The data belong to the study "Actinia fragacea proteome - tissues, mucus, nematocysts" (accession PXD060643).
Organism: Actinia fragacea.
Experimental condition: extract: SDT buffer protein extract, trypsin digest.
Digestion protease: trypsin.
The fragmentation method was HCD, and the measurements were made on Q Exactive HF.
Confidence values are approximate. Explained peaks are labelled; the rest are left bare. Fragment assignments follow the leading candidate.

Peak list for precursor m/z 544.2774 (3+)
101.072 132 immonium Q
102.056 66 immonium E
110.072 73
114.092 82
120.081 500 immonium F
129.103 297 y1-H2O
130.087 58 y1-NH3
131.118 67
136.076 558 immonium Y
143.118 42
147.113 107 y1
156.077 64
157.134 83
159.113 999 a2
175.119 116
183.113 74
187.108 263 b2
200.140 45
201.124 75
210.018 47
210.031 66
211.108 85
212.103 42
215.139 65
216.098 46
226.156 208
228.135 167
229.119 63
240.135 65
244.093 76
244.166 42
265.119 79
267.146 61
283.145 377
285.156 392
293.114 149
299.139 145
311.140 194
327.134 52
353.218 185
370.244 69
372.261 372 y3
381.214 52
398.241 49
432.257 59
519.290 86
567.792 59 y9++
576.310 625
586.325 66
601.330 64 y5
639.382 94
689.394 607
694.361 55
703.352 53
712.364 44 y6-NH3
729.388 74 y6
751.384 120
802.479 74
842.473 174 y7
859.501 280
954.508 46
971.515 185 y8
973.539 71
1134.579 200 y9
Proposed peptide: SVFYYEIQNDPKK (high)
Modified residues: none
Chemical formula: C76H111N17O23
Monoisotopic mass: 1629.8039 Da
Bonds covered: 8 of 12
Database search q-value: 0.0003
Protein: 14-3-3-like protein (LOC116304787, A0A6P8IWK4)
Precursor neutral mass: 1629.810 Da